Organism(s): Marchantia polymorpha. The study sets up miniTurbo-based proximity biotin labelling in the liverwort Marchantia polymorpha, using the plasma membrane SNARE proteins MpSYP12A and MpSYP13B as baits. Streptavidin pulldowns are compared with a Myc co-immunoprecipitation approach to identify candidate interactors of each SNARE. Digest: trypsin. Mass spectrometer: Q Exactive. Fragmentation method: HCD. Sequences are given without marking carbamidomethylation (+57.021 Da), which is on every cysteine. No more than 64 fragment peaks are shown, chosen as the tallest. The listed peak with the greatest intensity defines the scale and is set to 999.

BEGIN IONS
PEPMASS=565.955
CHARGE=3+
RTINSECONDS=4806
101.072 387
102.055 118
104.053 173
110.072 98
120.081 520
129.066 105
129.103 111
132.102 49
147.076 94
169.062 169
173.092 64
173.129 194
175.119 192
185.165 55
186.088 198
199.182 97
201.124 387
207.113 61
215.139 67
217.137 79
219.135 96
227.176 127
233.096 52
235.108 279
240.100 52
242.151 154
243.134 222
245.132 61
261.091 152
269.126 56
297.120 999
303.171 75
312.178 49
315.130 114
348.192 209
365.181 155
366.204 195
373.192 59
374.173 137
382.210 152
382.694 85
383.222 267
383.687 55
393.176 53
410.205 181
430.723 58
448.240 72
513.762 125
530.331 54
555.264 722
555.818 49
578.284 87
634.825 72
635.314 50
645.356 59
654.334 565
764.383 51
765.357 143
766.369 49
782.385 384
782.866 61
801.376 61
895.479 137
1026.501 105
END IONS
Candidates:
  EGQLLEMLQVGDAHR: 99%
Formula: C71H118N22O24S
Monoisotopic mass: 1694.8410 Da
Intensity explained: 61%
Bond coverage: 10 of 14
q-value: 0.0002
Observed mass: 1694.843 Da
Residues whose order the peaks leave open: E1-Q3, G11-A13
Annotation:
* 101.072 = immonium Q
* 102.055 = a1
* 104.053 = immonium M
* 110.072 = immonium H
* 169.062 = b2-H2O
* 175.119 = y1
* 186.088 = internal GQ
* 199.182 = internal LL-CO
* 215.139 = internal LE-CO
* 217.137 = internal ML-CO
* 227.176 = internal LL
* 233.096 = internal EM-CO
* 242.151 = internal QL
* 243.134 = internal LE
* 245.132 = internal ML
* 261.091 = internal EM
* 297.120 = b3-H2O
* 312.178 = y2
* 315.130 = b3
* 373.192 = internal MLQ
* 374.173 = internal LEM
* 382.694 = y7-H2O++
* 410.205 = b4-H2O
* 448.240 = y8++
* 513.762 = y9++
* 555.264 = y5
* 578.284 = y10++
* 634.825 = y11++
* 654.334 = y6
* 764.383 = y7-H2O
* 782.385 = y7
* 801.376 = b7
* 895.479 = y8